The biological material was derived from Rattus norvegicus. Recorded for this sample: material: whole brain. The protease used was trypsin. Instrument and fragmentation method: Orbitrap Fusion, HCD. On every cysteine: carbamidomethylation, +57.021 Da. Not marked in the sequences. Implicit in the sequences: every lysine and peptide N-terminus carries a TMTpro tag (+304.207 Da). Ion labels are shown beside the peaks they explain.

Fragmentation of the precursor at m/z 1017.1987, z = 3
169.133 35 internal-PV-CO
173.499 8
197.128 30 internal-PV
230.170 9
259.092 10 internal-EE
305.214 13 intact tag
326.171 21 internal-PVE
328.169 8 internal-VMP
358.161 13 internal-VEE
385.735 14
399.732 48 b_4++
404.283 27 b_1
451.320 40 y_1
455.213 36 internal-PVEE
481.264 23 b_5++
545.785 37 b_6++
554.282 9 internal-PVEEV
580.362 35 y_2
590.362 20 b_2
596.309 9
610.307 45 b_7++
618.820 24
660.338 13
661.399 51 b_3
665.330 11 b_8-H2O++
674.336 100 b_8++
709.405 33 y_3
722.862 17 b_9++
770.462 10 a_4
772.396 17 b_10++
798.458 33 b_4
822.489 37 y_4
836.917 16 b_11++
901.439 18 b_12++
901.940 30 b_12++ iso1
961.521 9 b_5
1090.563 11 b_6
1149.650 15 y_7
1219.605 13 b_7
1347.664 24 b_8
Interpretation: VWAHYEEQPVEEVMPVLEEK 0.99
PTMs: only the fixed ones | Elemental formula: C127[13C]14H215N27[15N]4O41S | Monoisotopic mass: 3048.5764 Da | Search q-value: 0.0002 | Order taken from the database: M14-V16